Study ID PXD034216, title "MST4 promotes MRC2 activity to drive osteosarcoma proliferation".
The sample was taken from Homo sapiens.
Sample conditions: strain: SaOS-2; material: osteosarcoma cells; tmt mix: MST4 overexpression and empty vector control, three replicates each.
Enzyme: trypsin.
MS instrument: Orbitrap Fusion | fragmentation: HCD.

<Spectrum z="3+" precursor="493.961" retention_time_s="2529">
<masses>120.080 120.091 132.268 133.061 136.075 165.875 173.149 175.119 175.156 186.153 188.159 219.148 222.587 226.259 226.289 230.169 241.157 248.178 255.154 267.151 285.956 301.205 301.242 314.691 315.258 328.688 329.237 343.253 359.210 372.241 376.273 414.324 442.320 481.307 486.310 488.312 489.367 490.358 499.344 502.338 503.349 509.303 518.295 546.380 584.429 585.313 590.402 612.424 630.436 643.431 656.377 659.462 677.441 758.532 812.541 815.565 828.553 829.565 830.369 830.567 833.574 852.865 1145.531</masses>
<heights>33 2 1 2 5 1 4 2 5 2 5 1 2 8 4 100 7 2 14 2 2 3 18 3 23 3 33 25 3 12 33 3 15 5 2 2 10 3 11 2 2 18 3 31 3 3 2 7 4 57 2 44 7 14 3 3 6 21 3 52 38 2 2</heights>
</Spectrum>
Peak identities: 376.27 is y1 +K[TMT6plex] | 489.37 is y2 +L | 590.40 is y3 +T | 677.44 is y4 +S | 301.21 is b1 +[TMT6plex]-A | 372.24 is b2 +A | 509.30 is b3 +H | 255.15 is b3 2+ | 656.38 is b4 +F | 328.69 is b4 2+ | 481.31 is a3 | 120.08 is imm(F) | 230.17 is cleaved tag
Candidate peptides:
1. [TMT6plex]-AAHFFSTLK[TMT6plex]: 0.99
Modified residues: a TMT 6/10/11-plex tag on the N-terminus and a TMT 6/10/11-plex tag on K9
Molecular formula: C65[13C]8H112N14[15N]2O16
Bonds covered: 8 of 8
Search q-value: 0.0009
Source protein: Acylglycerol kinase, mitochondrial (AGK, Q53H12)
Protein positions: 234-242
Organism: Homo sapiens
Order taken from the database: none